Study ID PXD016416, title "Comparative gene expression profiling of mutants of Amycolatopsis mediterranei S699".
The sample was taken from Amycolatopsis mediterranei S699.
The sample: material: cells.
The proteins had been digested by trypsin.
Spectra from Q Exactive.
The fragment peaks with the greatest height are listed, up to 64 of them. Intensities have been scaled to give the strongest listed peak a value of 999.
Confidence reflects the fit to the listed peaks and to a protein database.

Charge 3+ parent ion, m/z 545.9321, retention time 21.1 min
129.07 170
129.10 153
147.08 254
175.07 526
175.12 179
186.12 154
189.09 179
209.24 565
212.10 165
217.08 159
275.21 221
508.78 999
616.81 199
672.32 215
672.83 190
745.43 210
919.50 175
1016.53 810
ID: SSTQDTPSSAQGVDKK 0.90
Formula: C65H110N20O29
Calculated monoisotopic mass: 1634.7748 Da
Bond coverage: 6 of 15
Protein: Catalase-peroxidase (katG, A0A9R0NXZ1)
Position in protein: 2-17
Neutral mass: 1634.774 Da
Order not shown by the fragments: T3-Q4, D5-T6, A10-D14
Assignments: 275.21: y2; 745.43: y7; 919.50: y9; 1016.53: y10; 508.78: y10²⁺; 616.81: y12²⁺; 175.07: b2; 129.10: y1-H2O; 672.32: y13-NH3²⁺; 147.08: a2; 189.09: int. ST; 217.08: int. DT